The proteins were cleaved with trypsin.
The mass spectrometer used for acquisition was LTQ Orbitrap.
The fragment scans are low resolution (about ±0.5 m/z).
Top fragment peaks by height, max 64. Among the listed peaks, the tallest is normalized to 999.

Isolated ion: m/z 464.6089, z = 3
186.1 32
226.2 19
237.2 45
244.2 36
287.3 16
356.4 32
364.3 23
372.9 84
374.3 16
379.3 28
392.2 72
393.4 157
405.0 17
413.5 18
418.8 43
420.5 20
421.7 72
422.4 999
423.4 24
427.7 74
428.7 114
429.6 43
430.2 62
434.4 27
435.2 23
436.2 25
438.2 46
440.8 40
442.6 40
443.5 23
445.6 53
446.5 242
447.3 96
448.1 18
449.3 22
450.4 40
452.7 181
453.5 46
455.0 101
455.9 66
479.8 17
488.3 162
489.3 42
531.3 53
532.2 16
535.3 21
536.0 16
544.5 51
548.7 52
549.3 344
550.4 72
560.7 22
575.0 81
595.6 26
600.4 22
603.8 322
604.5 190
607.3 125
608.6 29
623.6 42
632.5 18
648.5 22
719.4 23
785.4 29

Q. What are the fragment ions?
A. y5+ 607.3; y6++ +H 372.9; y7++ +V 422.4; b4+ 434.4; b5+ +D 549.3; b6+ +V 648.5; b7+ +H 785.4; b7++ 393.4; b5-H2O+ 531.3; b5-H2O+ isotope 532.2; b5+ isotope 550.4

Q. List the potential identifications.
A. GK[Label:13C(6)]LEDVHLPFPK[Label:13C(6)]
Estimated confidence: secure, 99%